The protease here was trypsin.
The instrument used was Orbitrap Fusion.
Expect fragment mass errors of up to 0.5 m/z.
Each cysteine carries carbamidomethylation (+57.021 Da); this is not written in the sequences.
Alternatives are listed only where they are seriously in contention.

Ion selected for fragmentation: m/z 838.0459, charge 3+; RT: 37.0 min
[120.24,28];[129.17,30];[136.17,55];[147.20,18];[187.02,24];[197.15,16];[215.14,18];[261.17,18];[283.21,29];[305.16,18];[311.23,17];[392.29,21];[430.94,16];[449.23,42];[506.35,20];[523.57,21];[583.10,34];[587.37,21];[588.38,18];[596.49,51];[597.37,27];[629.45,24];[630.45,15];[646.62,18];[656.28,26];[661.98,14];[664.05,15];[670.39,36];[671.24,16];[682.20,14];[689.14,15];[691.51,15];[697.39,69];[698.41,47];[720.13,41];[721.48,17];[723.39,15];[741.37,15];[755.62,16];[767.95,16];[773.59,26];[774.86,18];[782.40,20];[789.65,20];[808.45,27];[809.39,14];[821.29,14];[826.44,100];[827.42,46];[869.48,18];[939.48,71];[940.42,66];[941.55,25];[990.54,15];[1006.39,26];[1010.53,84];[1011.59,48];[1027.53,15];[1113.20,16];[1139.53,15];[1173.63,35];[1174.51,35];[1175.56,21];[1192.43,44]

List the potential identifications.
GGEQTKM[Oxidation]EEGEFYAIETFGSTGK, confident, 99%

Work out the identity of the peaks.
| m/z | ion |
|---|---|
| 147.20 | y1+ |
| 305.16 | y3+ |
| 392.29 | y4+ |
| 449.23 | y5+ |
| 697.39 | y7+ |
| 826.44 | y8+ |
| 939.48 | y9+ |
| 1010.53 | y10+ |
| 1173.63 | y11+ |
| 587.37 | y11++ |
| 1006.39 | b9+ |
| 1192.43 | b11+ |
| 670.39 | b12++ |
| 129.17 | y1-H2O+ |
| 596.49 | y6+ or b11++ |
| 1174.51 | b22-H2O++ or b11-H2O+ |
| 120.24 | imm F |
| 136.17 | imm Y |
| 827.42 | y8+ M+1 |
| 1011.59 | y10+ M+1 |

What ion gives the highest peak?
The ion observed at m/z 826.44 is y8+. It represents the last 8 residues (ETFGSTGK), charge 1+.

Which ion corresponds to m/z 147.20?
The signal at m/z 147.20 corresponds to y1+, namely the last residue (K), charge 1+.

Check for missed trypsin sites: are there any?
1 (after K6).

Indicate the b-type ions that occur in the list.
b9, b11 and b12.